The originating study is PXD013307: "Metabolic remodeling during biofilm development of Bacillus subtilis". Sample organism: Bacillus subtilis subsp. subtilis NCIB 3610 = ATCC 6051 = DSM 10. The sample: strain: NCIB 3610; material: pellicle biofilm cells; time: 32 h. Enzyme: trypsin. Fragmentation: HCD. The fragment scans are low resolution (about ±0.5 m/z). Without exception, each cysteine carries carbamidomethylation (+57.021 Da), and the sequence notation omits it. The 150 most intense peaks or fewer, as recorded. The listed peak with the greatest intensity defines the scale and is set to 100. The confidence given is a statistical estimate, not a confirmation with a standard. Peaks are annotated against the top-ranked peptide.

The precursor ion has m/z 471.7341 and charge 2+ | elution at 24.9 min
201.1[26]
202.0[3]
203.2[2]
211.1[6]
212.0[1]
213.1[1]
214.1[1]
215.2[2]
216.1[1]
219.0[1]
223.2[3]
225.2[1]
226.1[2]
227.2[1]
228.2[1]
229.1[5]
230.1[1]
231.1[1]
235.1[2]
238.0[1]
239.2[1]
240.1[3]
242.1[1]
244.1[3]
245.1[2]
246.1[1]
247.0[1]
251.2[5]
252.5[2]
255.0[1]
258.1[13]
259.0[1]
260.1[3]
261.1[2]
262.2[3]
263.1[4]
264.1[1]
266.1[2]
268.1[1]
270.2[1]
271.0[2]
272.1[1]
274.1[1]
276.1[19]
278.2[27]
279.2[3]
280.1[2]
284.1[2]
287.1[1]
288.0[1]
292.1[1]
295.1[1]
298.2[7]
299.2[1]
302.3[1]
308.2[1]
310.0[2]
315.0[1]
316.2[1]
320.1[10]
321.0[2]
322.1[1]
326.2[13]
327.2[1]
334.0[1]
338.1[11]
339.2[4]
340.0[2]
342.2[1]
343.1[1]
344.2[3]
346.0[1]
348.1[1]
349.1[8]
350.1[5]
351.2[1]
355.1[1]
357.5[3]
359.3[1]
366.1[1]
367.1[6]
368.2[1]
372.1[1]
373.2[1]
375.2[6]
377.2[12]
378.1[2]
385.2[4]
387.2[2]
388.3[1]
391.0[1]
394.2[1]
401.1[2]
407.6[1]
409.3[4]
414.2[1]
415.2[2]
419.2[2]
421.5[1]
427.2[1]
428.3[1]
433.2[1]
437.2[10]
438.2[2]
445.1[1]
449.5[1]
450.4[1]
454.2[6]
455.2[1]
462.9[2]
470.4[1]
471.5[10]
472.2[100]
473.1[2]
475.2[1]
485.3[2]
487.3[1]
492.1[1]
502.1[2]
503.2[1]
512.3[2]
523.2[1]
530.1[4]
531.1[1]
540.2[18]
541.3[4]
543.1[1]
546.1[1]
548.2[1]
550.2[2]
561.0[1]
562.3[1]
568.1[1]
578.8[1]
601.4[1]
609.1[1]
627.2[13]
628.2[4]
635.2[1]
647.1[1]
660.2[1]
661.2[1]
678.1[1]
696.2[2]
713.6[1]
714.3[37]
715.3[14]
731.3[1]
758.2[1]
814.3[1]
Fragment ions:
278.2	y2
377.2	y3
540.2	y4
627.2	y5
714.3	y6
229.1	b2
316.2	b3
211.1	b2-18
298.2	b3-18
385.2	b4-18
548.2	b5-18
201.1	a2
375.2	a4
378.1	y3 13C
541.3	y4 13C
628.2	y5 13C
715.3	y6 13C
Suggested sequence: EVSSYVMK (0.98)
Mods: none
Matched intensity: 32%
Backbone bonds with an ion: 5 of 7
Protein match: Nucleotide-binding protein YvcJ (yvcJ, O06973)
Location: 215-222
Order not fixed by the main ion series: E1-V2, M7-K8